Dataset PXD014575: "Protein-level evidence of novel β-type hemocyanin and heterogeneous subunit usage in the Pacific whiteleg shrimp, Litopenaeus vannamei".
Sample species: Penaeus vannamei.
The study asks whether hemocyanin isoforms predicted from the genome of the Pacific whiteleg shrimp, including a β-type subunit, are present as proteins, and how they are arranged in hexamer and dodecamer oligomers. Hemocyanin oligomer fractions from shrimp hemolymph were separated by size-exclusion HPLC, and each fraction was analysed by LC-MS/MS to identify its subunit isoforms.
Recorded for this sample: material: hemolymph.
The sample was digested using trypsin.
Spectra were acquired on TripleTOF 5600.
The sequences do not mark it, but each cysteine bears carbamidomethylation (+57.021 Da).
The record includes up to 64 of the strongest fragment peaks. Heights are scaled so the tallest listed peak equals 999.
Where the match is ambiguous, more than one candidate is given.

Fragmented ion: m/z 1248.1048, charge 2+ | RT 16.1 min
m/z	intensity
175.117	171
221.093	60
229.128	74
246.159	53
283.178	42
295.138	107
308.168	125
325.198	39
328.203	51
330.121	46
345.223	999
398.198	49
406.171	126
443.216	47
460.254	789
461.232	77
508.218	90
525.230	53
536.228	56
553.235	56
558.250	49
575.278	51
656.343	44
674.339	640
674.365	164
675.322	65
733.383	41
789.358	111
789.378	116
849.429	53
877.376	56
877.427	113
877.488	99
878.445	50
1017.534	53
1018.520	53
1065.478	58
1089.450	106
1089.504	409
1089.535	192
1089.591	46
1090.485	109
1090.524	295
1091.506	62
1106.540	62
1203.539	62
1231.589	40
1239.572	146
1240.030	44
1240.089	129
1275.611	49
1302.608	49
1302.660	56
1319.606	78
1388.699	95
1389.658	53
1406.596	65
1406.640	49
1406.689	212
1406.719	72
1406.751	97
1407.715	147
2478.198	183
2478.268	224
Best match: YGGQFPARPDNVKFEDVDDVAR
Confidence in the match: very strong
Modified residues: none
Formula: C110H163N31O36
Cleavages seen: 15 of 21
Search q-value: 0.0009
Precursor neutral mass: 2494.195 Da
Stretches of unproven order: Y1-G2, G3-Q4, P6-R8, P9-D10, F14-E15
Annotated peaks: 175.117 [y1], 246.159 [y2], 345.223 [y3], 460.254 [y4], 575.278 [y5], 674.339 [y6], 789.378 [y7], 1065.478 [y9], 1406.689 [y12], 221.093 [b2], 406.171 [b4], 553.235 [b5], 877.427 [b8], 1089.504 [b10], 1203.539 [b11], 1302.608 [b12], 229.128 [y2-NH3], 328.203 [y3-NH3], 443.216 [y4-NH3], 558.250 [y5-NH3], 656.343 [y6-H2O], 1275.611 [y11-NH3], 1388.699 [y12-H2O], 1389.658 [y12-NH3], 849.429 [a8], 1239.572 [p-NH3++], 325.198 [int. PAR]